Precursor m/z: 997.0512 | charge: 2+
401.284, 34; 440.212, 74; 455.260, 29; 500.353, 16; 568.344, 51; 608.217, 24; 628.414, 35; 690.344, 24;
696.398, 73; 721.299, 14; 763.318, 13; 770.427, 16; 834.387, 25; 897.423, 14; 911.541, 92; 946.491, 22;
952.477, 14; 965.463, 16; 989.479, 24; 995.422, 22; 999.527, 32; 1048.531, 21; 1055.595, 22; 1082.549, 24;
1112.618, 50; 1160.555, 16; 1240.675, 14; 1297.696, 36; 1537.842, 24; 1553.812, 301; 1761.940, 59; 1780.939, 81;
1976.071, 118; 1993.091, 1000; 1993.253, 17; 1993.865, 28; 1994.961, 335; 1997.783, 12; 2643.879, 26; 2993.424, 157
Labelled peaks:
m/z 401.284: y3
m/z 500.353: y4
m/z 628.414: y5
m/z 911.541: y7
m/z 1055.595: y9
m/z 1112.618: y10
m/z 1240.675: y11
m/z 1297.696: y12
m/z 1780.939: y17
m/z 455.260: b5
m/z 568.344: b6
m/z 696.398: b7
m/z 1082.549: b12
m/z 1993.091: prec
Top hit: IVGGQLQGQGGSPWQVLLR
How sure: high
Modified residues: none | Elemental formula: C89H145N27O25 | Bond coverage: 11 of 18 | Precursor neutral mass: 1992.088 Da

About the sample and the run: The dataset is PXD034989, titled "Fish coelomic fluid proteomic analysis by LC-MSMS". The sample was digested using trypsin. MS/MS acquired on timsTOF Pro.